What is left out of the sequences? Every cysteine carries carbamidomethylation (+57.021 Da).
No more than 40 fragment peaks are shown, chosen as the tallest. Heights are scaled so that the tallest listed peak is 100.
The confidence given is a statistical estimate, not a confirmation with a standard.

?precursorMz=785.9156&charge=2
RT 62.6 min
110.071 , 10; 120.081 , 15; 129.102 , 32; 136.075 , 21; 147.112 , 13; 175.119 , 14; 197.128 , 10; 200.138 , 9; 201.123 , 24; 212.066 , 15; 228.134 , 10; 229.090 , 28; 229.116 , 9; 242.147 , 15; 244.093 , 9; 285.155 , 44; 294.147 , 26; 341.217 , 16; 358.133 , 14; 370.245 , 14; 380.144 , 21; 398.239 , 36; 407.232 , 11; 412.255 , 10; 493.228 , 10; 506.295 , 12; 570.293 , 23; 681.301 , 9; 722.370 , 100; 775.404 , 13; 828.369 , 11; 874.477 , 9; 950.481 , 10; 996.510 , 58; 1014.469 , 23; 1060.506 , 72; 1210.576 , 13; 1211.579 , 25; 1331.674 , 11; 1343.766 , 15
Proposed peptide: AVNLLPEVPM(+15.99)QTSR [90%]
Formula: C67H115N19O22S; Theoretical neutral mass: 1569.8185 Da; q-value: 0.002; Measured neutral mass: 1569.817 Da
Interpreted peaks: y9 = 1060.506; y9-CH4SO = 996.510; b3 = 285.155; b4 = 398.239; y1 = 175.119; a4 = 370.245

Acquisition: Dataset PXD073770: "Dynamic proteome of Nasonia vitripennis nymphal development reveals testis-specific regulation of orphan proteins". In terms of species, the sample is from Nasonia vitripennis. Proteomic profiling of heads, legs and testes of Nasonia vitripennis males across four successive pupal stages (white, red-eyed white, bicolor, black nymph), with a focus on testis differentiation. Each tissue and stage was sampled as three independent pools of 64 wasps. The digestion used trypsin. Spectra from Q Exactive HF.